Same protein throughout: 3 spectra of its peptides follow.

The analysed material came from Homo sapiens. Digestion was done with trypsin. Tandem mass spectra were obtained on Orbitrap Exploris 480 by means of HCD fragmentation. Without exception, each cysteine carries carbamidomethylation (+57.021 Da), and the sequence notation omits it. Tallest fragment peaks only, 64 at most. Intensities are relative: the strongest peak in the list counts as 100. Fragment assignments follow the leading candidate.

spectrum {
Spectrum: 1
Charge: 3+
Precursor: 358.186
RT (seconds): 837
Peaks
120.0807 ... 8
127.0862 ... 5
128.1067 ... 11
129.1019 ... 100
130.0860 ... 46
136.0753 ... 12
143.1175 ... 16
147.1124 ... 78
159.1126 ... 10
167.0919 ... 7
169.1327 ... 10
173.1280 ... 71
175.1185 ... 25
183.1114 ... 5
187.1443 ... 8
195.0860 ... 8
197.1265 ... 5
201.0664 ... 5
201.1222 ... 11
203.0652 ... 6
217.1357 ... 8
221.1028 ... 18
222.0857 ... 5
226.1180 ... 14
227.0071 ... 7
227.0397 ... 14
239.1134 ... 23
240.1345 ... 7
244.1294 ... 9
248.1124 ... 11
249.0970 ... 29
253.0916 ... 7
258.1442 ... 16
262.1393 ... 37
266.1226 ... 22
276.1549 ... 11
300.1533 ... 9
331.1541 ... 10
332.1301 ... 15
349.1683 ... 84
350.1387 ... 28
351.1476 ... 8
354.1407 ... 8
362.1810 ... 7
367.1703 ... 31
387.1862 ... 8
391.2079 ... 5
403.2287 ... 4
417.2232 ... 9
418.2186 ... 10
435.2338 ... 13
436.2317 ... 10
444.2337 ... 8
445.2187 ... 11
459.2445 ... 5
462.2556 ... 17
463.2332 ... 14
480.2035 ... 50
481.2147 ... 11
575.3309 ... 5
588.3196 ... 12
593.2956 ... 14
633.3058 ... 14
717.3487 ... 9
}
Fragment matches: y1 (147.1124) | y2 (262.1393) | y3 (349.1683) | y4 (480.2035) | y5 (593.2956) | b2 (266.1226) | b3 (367.1703) | y1-H2O (129.1019) | y1-NH3 (130.0860) | y2-H2O (244.1294) | y3-H2O (331.1541) | b2-H2O (248.1124) | b2-NH3 (249.0970) | b3-NH3 (350.1387) | b4-NH3 (463.2332) | b5-H2O (575.3309)
Peptide call: QHTILMSDK - very strong, 99%

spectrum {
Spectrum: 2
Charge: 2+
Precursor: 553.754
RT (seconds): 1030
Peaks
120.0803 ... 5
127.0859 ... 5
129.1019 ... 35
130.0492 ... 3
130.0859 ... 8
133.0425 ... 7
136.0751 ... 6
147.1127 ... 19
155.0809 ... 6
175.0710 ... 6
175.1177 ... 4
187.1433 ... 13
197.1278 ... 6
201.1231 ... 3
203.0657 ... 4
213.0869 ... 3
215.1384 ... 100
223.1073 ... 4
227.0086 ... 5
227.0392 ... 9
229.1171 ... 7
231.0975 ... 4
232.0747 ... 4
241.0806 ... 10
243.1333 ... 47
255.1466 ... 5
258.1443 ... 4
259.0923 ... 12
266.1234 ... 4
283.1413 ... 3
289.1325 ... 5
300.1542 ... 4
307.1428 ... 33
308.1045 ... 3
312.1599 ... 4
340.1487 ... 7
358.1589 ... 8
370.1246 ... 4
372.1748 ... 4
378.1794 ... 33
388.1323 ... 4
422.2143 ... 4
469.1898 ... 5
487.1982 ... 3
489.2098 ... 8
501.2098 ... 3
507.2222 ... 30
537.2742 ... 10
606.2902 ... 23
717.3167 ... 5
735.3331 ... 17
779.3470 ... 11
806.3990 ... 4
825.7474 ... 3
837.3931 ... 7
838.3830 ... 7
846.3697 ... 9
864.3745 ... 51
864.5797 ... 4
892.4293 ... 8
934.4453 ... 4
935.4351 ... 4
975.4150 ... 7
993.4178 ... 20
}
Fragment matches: y1 (147.1127) | y2 (307.1428) | y3 (378.1794) | y4 (507.2222) | y5 (606.2902) | y6 (735.3331) | y7 (864.3745) | y8 (993.4178) | b2 (243.1333) | b3 (372.1748) | y1-H2O (129.1019) | y1-NH3 (130.0859) | y2-H2O (289.1325) | y4-H2O (489.2098) | y6-H2O (717.3167) | y7-H2O (846.3697) | y8-H2O (975.4150) | a2 (215.1384) | int(EV-CO) (201.1231) | int(EV) (229.1171) | int(EE-CO) (231.0975) | int(AC) (232.0747) | int(EE-H2O) (241.0806) | int(EE) (259.0923) | int(VEA) (300.1542) | int(EEV-H2O) (340.1487) | int(EEV) (358.1589) | int(EEE-H2O) (370.1246) | int(EEE) (388.1323) | imm. C(cam) (133.0425)
Peptide call: LEEEVEACK - very strong, 99%

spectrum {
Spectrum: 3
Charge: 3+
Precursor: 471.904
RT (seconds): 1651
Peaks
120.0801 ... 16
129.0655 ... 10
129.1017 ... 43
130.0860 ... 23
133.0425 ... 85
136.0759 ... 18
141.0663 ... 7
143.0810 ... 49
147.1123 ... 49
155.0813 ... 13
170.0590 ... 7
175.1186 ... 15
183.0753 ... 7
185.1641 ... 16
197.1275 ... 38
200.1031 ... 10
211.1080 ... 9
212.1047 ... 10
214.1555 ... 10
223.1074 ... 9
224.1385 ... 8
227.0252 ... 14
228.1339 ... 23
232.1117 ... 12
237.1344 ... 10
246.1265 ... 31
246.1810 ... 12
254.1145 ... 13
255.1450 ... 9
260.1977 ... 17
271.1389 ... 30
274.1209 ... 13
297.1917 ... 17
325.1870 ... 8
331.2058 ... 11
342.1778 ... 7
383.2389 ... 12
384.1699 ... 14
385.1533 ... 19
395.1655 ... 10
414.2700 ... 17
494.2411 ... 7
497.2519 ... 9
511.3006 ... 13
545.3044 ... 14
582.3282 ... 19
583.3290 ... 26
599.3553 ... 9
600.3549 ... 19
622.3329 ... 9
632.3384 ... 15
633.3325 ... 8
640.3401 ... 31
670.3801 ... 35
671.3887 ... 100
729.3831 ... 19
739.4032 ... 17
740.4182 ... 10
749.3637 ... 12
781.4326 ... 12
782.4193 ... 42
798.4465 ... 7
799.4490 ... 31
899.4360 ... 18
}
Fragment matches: y1 (147.1123) | y2 (246.1810) | y3 (383.2389) | y4 (511.3006) | y5 (640.3401) | y6 (739.4032) | y7 (899.4360) | y1-H2O (129.1017) | y1-NH3 (130.0860) | y5-H2O (622.3329) | b2-H2O (224.1385) | b3-H2O (384.1699) | b3-NH3 (385.1533) | b4-H2O (497.2519) | a2 (214.1555) | imm. C(cam) (133.0425)
Peptide call: QLCLCVEQHVK - very strong, 99%

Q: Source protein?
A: Microtubule-actin cross-linking factor 1, isoforms 1/2/3/4/5 (MACF1, Q9UPN3).